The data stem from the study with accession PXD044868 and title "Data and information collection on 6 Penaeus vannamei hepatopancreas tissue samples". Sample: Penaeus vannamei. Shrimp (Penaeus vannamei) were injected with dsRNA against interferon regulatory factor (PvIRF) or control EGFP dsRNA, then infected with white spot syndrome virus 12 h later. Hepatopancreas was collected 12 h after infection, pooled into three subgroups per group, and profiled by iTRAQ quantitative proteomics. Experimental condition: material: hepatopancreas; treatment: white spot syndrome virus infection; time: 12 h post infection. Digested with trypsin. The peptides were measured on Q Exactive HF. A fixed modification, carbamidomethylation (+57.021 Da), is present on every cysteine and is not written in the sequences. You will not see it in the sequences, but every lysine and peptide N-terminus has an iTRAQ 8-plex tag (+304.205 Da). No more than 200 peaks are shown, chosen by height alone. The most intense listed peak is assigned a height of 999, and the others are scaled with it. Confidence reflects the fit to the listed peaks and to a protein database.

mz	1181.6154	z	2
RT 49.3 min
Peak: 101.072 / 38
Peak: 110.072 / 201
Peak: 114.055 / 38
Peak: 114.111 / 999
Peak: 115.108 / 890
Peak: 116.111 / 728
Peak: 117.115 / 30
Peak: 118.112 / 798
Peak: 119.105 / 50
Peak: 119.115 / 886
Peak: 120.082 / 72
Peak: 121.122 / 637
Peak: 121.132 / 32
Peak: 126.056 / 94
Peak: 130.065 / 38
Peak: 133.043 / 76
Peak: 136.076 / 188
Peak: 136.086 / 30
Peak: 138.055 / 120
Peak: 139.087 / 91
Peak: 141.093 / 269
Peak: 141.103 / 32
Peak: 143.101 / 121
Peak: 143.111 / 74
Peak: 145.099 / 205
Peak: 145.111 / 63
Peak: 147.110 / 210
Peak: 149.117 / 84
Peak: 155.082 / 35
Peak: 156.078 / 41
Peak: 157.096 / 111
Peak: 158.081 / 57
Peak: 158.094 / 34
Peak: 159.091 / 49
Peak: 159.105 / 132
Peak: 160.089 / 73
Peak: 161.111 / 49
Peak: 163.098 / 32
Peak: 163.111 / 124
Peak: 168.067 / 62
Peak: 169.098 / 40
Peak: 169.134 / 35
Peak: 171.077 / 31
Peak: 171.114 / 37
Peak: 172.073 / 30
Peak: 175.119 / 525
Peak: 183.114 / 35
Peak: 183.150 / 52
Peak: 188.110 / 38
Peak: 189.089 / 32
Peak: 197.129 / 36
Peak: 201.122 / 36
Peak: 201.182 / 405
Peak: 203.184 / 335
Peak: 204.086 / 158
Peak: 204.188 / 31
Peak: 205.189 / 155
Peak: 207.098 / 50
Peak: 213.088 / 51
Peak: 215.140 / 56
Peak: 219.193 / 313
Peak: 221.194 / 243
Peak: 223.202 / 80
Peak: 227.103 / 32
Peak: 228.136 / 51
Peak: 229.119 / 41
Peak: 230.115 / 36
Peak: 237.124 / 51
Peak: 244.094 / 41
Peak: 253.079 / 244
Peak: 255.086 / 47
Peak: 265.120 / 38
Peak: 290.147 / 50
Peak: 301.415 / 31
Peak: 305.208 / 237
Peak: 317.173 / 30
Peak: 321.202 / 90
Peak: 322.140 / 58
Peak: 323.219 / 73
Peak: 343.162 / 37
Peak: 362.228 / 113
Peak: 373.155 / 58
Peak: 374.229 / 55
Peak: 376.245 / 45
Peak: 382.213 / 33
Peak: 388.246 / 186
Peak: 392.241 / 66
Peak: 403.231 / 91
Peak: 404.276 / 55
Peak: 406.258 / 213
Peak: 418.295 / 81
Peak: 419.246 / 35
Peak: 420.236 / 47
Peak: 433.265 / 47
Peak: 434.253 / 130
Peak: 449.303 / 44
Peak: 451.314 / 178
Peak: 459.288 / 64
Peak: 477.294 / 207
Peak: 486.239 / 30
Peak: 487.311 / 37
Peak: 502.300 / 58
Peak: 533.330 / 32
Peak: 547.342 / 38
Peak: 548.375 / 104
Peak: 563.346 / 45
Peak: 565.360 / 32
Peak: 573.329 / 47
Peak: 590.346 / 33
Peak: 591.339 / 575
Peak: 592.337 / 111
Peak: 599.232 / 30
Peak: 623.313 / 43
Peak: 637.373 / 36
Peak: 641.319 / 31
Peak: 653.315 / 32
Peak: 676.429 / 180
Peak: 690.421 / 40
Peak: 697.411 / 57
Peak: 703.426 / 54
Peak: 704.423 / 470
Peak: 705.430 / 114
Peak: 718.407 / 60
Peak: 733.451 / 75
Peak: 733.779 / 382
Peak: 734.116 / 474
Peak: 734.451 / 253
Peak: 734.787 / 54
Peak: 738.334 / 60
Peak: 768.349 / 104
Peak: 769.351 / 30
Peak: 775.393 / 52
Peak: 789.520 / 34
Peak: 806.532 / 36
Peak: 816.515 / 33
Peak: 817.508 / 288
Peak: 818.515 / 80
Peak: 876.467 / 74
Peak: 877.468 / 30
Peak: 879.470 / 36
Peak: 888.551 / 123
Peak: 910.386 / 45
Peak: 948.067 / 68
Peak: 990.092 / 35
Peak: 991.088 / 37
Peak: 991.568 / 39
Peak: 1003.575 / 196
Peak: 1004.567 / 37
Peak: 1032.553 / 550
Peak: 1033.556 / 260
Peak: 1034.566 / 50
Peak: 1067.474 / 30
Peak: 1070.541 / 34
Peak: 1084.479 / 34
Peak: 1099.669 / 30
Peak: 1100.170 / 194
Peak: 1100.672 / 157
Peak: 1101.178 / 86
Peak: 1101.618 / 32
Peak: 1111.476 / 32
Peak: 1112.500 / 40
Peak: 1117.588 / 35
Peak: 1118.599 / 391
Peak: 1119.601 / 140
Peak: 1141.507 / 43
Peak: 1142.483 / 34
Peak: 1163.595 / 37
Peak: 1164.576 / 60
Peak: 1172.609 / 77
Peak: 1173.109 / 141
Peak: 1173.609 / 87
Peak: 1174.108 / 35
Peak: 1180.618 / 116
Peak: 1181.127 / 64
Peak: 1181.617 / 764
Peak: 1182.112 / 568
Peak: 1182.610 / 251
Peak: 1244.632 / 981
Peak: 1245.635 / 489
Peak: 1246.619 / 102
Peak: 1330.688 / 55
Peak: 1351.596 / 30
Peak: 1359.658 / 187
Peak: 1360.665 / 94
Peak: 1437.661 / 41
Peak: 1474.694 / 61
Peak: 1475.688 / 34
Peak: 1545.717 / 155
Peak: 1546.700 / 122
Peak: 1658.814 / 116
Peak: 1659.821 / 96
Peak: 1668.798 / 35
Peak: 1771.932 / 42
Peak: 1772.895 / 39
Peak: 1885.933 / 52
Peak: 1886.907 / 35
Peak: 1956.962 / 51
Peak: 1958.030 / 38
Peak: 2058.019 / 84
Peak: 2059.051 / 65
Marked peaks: 175.119 -> y1 +R; 290.147 -> y2 +D; 403.231 -> y3 +I; 502.300 -> y4 +V; 876.467 -> y7 +TCL; 1032.553 -> y9 +GV; 1244.632 -> y11 +PD; 1359.658 -> y12 +D; 1474.694 -> y13 +D; 1545.717 -> y14 +A; 1658.814 -> y15 +I; 1885.933 -> y17 +NI; 1956.962 -> y18 +A; 406.258 -> b1 +T; 477.294 -> b2 +A; 591.339 -> b3 +N; 704.423 -> b4 +I; 817.508 -> b5 +I; 888.551 -> b6 +A; 1003.575 -> b7 +D; 1118.599 -> b8 +D; 1330.688 -> b10 +PD; 158.094 -> y1-NH3; 459.288 -> b2-H2O; 573.329 -> b3-H2O; 449.303 -> a2; 563.346 -> a3; 676.429 -> a4; 789.520 -> a5; 1172.609 -> precursor-H2O^2; 1173.109 -> precursor-NH3^2; 1181.617 -> precursor^2; 133.043 -> imm. C(cam); 114.111 -> reporter ion; 115.108 -> reporter ion; 116.111 -> reporter ion; 117.115 -> reporter ion; 118.112 -> reporter ion; 119.105 -> reporter ion; 119.115 -> reporter ion; 121.122 -> reporter ion; 592.337 -> b3+i; 705.430 -> b4+i; 818.515 -> b5+i; 877.468 -> y7+i; 1033.556 -> y9+i; 1034.566 -> y9+2i; 1119.601 -> b8+i; 1173.609 -> precursor-NH3^2+i; 1174.108 -> precursor-NH3^2+2i; 1182.112 -> precursor^2+i; 1182.610 -> precursor^2+2i; 1245.635 -> y11+i; 1360.665 -> y12+i; 1475.688 -> y13+i; 1659.821 -> y15+i
Best candidate: TANIIADDPDGVTCLVIDR
Confidence in the match: very strong, 99%
PTMs: only the fixed ones; Elemental formula: C93[13C]7H168N27[15N]O35S; Precursor error: +0.4 ppm; Bond coverage: 14 of 18; Protein: cGMP-dependent protein kinase (C7M84_011599, A0A3R7Q707); Taxon: Penaeus vannamei